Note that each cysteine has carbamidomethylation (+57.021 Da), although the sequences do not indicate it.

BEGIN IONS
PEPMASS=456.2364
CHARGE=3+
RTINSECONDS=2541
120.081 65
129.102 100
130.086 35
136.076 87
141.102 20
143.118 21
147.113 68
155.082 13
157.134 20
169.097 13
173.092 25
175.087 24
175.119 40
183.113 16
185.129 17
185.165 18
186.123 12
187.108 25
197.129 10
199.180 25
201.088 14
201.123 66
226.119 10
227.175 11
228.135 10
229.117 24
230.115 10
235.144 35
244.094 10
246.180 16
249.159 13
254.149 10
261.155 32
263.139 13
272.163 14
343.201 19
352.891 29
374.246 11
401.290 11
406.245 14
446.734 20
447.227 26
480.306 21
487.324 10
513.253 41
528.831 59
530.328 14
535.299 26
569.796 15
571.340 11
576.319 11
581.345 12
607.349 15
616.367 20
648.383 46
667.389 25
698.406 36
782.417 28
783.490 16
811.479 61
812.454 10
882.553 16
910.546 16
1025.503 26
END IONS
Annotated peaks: 175.119 y1, 401.290 y3, 530.328 y4, 667.389 y5, 782.417 y6, 1025.503 y8, 513.253 y8^2, 569.796 y9^2, 229.117 b2, 446.734 y7-H2O^2, 447.227 y7-NH3^2, 201.123 a2
Best match: IDLDQDHELLR
Certainty: secure
Runners-up: none
Chemical formula: C58H95N17O21
Calculated monoisotopic mass: 1365.6888 Da
Precursor error: -1.1 ppm
Bonds covered: 7 of 10

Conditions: Sample conditions: organism: Metallosphaera javensis and Candidatus Micrarchaeota ARM-1; material: whole cells; treatment: co-culture with symbiont ARM-1. Digested with trypsin. Setup: Orbitrap Exploris 480, HCD.